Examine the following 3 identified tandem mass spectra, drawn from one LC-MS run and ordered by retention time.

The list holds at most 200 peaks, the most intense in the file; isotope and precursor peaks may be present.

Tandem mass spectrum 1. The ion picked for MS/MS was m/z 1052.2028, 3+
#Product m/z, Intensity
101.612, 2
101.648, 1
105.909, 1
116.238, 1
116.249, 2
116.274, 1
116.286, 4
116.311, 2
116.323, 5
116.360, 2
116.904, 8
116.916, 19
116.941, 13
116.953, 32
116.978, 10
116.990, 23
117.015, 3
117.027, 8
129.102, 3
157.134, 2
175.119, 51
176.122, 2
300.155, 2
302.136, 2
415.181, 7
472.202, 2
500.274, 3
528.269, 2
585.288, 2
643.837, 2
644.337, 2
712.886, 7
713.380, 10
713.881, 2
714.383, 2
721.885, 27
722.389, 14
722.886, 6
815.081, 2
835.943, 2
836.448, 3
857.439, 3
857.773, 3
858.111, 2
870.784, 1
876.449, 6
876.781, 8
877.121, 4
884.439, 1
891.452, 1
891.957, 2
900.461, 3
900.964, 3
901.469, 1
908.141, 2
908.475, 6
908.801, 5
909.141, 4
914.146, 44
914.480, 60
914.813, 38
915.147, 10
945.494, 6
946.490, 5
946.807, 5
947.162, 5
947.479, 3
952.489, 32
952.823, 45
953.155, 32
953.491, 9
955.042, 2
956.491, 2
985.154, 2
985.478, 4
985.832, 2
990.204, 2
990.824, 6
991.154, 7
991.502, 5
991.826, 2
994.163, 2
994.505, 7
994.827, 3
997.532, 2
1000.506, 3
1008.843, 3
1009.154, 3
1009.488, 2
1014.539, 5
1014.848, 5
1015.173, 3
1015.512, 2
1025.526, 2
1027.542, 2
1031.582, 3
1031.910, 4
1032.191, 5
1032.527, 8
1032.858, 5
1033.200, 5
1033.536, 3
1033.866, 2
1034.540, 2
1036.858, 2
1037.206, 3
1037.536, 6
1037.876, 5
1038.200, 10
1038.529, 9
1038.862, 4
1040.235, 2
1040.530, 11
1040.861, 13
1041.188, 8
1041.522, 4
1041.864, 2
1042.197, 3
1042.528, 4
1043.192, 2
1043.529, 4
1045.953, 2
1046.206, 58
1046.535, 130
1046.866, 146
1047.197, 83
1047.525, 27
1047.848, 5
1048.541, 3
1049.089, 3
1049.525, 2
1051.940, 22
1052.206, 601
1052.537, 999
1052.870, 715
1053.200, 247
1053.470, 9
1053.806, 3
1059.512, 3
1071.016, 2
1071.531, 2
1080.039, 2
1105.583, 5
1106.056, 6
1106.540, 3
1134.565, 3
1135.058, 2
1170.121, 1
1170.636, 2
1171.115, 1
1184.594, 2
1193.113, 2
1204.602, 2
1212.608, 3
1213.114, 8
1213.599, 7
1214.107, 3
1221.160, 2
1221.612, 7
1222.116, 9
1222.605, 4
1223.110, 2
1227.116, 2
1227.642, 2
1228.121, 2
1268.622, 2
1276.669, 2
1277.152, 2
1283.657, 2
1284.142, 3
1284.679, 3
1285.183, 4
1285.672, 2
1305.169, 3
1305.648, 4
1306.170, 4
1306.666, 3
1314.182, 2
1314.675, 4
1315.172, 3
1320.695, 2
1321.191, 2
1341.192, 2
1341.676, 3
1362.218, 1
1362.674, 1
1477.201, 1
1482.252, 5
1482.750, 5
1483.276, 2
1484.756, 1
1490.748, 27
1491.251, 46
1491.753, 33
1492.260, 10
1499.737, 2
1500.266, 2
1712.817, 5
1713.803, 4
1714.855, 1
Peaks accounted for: y1 +R 175.119; y8 945.494; y9 +N 1059.512; y11^2 +AR 643.837; y12^2 +R 721.885; y14^2 +LD 835.943; y15^2 +E 900.461; y20^2 1193.113; y21^2 +G 1221.612; y23^2 +GK 1314.182; y25^3 +DL 952.489; y26^3 +D 990.824; b3 +IAD 300.155; b4 +D 415.181; b5 +L 528.269; b6 +G 585.288; b7 +K 713.380; b9 +GN 884.439; b10 +I 997.532; b16 1712.817; b27^2 1490.748; y12-H2O^2 712.886; y15-H2O^2 891.452; y18-NH3^2 1071.016; y20-NH3^2 1184.594; y21-H2O^2 1212.608; y21-NH3^2 1213.114; y22-H2O^2 1276.669; y22-NH3^2 1277.152; y23-H2O^2 1305.169; y23-NH3^2 1305.648; y24-NH3^2 1362.218; y26-NH3^2 1477.201; b27-NH3^2 1482.252; a2 157.134; a5 500.274; prec-H2O^3 1046.206; prec-NH3^3 1046.535; prec^3 1052.206; y1 M+1 176.122; y11^2 M+1 644.337; b7 M+1 714.383; y12^2 M+1 722.389; y12^2 M+2 722.886; y14^2 M+1 836.448; y15-H2O^2 M+1 891.957; y15^2 M+1 900.964; y15^2 M+2 901.469; y8 M+1 946.490; y25^3 M+1 952.823; y25^3 M+2 953.155; y25^3 M+3 953.491; y26^3 M+1 991.154; prec-NH3^3 M+1 1046.866; prec-NH3^3 M+2 1047.197; prec-NH3^3 M+3 1047.525; prec^3 M+1 1052.537; prec^3 M+2 1052.870; prec^3 M+3 1053.200; y21^2 M+1 1222.116; y23^2 M+1 1314.675; y23^2 M+2 1315.172; b27-NH3^2 M+1 1482.750; b27^2 M+1 1491.251; b27^2 M+2 1491.753; b27^2 M+3 1492.260
Assignment: IADDLGKGNITQEELDRARNPILNSMDR
Reliability: very likely
Elemental formula: C130H220N42O47S; Bond coverage: 16 of 27; Source protein: Peptidase M16 domain protein (Amuc_0576, B2UPD6); Location: 822-849; Taxon: Akkermansia muciniphila

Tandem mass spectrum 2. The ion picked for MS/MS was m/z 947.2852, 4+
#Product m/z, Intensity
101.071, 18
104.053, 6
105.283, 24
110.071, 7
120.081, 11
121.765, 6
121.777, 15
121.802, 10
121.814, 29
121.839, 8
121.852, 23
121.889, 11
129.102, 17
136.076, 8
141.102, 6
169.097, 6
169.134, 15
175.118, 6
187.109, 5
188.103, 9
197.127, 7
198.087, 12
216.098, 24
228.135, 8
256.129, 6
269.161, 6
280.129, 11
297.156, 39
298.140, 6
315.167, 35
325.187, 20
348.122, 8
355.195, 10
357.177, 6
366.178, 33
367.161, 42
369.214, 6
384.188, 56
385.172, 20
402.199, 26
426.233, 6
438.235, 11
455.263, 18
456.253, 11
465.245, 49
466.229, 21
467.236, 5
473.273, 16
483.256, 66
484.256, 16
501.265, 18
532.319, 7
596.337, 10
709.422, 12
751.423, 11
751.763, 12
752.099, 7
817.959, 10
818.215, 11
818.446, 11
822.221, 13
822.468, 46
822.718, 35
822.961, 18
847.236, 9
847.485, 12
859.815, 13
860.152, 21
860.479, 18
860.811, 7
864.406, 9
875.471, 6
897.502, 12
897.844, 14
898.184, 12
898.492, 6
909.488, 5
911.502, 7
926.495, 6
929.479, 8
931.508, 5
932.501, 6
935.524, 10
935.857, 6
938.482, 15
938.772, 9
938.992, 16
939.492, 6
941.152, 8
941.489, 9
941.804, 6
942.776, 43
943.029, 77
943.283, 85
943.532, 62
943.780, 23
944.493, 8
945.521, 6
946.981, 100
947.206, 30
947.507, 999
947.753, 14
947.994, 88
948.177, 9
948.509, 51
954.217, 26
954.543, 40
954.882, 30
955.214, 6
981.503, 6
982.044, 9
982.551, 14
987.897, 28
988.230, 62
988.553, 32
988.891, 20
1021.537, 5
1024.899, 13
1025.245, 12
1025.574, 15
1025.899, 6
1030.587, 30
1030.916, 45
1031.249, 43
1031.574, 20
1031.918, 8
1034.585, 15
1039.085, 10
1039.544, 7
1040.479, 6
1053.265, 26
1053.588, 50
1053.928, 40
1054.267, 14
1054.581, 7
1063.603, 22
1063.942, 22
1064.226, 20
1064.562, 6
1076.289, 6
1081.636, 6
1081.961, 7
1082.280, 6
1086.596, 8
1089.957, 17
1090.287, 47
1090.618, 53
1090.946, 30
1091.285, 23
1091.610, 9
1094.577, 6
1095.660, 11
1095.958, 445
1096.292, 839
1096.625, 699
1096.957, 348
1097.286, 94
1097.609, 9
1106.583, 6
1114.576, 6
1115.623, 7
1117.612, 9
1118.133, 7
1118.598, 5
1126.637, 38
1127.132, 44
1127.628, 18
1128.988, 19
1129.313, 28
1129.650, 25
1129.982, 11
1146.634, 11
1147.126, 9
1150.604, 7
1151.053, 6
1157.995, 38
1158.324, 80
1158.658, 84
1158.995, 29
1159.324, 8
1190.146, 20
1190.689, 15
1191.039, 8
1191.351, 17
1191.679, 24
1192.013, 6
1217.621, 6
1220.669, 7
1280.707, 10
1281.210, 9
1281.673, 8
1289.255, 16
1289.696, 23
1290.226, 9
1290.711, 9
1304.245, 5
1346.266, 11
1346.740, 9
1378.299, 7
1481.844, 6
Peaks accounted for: y5 532.319; y21^2 1126.637; y21^3 751.423; y24^3 +PID 859.815; y25^3 +L 897.502; y27^3 +GI 954.217; y28^3 +T 987.897; y29^3 +Q 1030.587; y30^3 +V 1063.603; y31^3 +P 1095.958; y32^3 +V 1128.988; y33^3 +S 1157.995; b2 +QS 216.098; b3 +V 315.167; b4 +S 402.199; b5 +V 501.265; b9 926.495; y1-H2O 129.102; y2-NH3 187.109; y21-NH3^2 1118.133; y24-NH3^2 1280.707; b2-H2O 198.087; b3-H2O 297.156; b3-NH3 298.140; b4-H2O 384.188; b4-NH3 385.172; b5-H2O 483.256; b13-NH3 1289.696; b24-H2O^2 1220.669; a1 101.071; a2 188.103; a5 473.273; prec-H2O^4 942.776; prec-NH3^4 943.029; internal VP-CO 169.134; internal VP 197.127; internal VQ 228.135; internal PVQ 325.187; internal PVQT 426.233; internal PVQTGI 596.337; imm. M 104.053; b5-H2O M+1 484.256; y21^3 M+1 751.763; y21^3 M+2 752.099; y24^3 M+1 860.152; y24^3 M+2 860.479; y24^3 M+3 860.811; y25^3 M+1 897.844; y25^3 M+2 898.184; prec-NH3^4 M+1 943.283; prec-NH3^4 M+2 943.532; prec-NH3^4 M+3 943.780; y27^3 M+1 954.543; y27^3 M+2 954.882; y27^3 M+3 955.214; y28^3 M+1 988.230; y29^3 M+1 1030.916; y29^3 M+2 1031.249; y30^3 M+1 1063.942; y31^3 M+1 1096.292; y31^3 M+2 1096.625; y31^3 M+3 1096.957; y21^2 M+1 1127.132; y21^2 M+2 1127.628; y32^3 M+1 1129.313; y32^3 M+2 1129.650; y32^3 M+3 1129.982; y33^3 M+1 1158.324; y33^3 M+2 1158.658; y33^3 M+3 1158.995; y24-NH3^2 M+1 1281.210
Assignment: QSVSVPVQTGILPIDAMIPIGRGQRELIIGDRATGK
Reliability: very likely
Elemental formula: C165H285N49O50S; Bond coverage: 12 of 35; Source protein: ATP synthase subunit alpha (atpA, B2UNX6); Location: 136-171; Taxon: Akkermansia muciniphila

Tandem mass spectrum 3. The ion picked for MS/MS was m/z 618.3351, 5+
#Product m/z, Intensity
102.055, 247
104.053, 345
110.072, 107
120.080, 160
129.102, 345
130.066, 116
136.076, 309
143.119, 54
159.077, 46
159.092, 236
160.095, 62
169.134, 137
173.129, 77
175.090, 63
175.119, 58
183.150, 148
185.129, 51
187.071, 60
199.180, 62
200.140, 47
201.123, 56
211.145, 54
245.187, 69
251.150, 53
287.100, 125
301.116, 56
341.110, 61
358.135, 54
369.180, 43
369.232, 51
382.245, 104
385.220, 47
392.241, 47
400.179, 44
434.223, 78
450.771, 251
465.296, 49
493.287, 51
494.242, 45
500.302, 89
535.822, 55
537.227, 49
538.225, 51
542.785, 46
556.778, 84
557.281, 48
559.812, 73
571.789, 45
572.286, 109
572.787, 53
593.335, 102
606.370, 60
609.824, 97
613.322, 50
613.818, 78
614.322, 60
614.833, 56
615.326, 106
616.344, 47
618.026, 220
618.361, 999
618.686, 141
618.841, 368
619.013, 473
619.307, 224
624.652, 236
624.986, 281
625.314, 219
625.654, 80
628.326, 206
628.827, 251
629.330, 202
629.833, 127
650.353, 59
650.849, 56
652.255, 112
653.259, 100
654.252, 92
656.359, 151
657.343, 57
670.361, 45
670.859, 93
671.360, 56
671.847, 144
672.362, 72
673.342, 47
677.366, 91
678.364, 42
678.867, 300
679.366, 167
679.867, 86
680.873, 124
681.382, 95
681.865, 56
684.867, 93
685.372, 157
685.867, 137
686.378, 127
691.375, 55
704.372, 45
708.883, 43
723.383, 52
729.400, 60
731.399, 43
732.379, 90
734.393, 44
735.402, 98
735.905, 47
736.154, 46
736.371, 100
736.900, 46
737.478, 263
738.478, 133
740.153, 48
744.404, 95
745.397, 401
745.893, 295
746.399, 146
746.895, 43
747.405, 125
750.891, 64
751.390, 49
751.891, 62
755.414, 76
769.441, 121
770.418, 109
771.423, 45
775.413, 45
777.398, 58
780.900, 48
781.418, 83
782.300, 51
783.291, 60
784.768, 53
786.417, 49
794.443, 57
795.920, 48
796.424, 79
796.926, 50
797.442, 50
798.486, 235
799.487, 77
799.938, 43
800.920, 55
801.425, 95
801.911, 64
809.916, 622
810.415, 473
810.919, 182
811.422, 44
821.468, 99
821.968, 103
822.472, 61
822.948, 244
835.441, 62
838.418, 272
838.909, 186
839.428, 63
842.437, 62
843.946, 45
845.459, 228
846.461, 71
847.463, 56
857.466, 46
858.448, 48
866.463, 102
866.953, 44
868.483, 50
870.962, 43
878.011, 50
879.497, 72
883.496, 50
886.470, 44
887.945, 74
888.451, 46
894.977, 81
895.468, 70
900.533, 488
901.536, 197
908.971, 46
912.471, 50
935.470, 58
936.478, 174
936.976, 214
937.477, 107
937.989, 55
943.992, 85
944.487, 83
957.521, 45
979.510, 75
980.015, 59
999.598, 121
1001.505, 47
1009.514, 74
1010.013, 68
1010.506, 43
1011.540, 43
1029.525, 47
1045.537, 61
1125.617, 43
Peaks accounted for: y2 +IL 245.187; y3 +H 382.245; y7^2 369.232; y8 +Y 900.533; y8^2 450.771; y9 +V 999.598; y9^2 500.302; y10^2 +A 535.822; y11^2 +D 593.335; y12^2 +N 650.353; y13^2 +G 678.867; y14^2 +L 735.402; y15^2 +E 799.938; y18^3 +IEE 657.343; y21^3 +LLR 784.768; b4 494.242; b9^2 559.812; b11^2 +IE 680.873; b12^2 +E 745.397; b13^2 +E 809.916; b14^2 +L 866.463; b15^2 +G 894.977; b17^2 +ND 1009.514; b17^3 673.342; y8-NH3 883.496; y13-NH3^2 670.361; b11-NH3^2 672.362; b13-H2O^2 800.920; a2 175.090; internal GND 287.100; internal NDA 301.116; internal GNDA 358.135; imm. E 102.055; imm. M 104.053; imm. H 110.072; imm. Y 136.076; y12^2 M+1 650.849; y13^2 M+1 679.366; y13^2 M+2 679.867; y14^2 M+1 735.905; b12^2 M+1 745.893; b12^2 M+2 746.399; b12^2 M+3 746.895; b13-H2O^2 M+1 801.425; b13^2 M+1 810.415; b13^2 M+2 810.919; b13^2 M+3 811.422; y8 M+1 901.536; b17^2 M+1 1010.013
Assignment: MAKYNQLLRIEEELGNDAVYGGKIHIL
Reliability: near certain
Elemental formula: C138H223N37O41S; Bond coverage: 15 of 26; Source protein: Enolase (eno, A0AAX0WI26); Location: 403-429; Taxon: Akkermansia muciniphila

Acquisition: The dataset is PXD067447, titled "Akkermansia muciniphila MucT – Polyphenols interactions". Source species: Akkermansia muciniphila ATCC BAA-835. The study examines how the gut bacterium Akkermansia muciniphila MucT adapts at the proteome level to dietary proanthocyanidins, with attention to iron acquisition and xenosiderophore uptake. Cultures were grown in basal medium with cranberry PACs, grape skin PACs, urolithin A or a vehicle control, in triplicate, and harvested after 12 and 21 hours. Recorded for this sample: strain: MucT (ATCC BAA-835); material: cells; medium: basal medium; treatment: vehicle control; time: 12 h. Enzyme used for proteolysis: trypsin. Fragmentation by HCD; spectra measured on Orbitrap Exploris 480.